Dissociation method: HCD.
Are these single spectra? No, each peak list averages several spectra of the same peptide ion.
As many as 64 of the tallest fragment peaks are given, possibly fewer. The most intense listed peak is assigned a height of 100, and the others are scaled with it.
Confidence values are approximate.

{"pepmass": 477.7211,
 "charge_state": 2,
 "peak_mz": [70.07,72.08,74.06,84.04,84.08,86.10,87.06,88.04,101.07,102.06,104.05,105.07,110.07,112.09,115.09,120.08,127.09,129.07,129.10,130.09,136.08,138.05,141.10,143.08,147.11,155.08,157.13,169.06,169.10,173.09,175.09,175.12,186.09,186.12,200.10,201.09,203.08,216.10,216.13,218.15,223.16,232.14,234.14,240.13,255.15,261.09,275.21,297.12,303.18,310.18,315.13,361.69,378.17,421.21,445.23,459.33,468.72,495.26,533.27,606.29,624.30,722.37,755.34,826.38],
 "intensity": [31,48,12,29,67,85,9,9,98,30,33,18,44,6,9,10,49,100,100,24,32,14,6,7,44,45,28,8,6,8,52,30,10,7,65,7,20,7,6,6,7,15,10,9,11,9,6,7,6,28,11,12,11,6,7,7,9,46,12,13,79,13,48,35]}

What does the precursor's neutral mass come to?
(m/z − 1.00728) × 2 = 953.428 Da.

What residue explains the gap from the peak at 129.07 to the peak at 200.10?
Between the peaks lies a gap of 71.03, matching alanine (A), for which the residue mass is 71.04.

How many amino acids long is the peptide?
It has 9 residues.

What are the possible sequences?
GAAMEGQYK (almost certain)

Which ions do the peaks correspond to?
129.07: b2, 129.10: y1-H2O, 101.07: a2, 624.30: y5, 84.08: Imm-K-NH3, 200.10: b3, 175.09: int. AM-CO, 755.34: y6, 495.26: y4, 147.11: y1, 826.38: y7, 104.05: Imm-M, 136.08: Imm-Y, 102.06: Imm-E, 84.04: Imm-E-H2O, 310.18: y2, 130.09: y1-NH3, 203.08: int. AM, 606.29: y5-H2O, 378.17: y6^2+, 315.13: int. EGQ, 186.09: int. GQ, 115.09: int. AA-CO, 261.09: int. ME, 468.72: p-H2O^2+, 143.08: int. AA, 297.12: int. EGQ-H2O, 421.21: y3-NH3

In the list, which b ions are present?
b2 and b3.

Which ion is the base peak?
Ion b2 is the peak at m/z 129.07: the first 2 residues (GA), charge 1+.

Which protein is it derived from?
Uncharacterized protein YffS (yffS, P76550), residues 13 to 21.

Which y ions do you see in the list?
y1, y2, y4, y5, y6 and y7.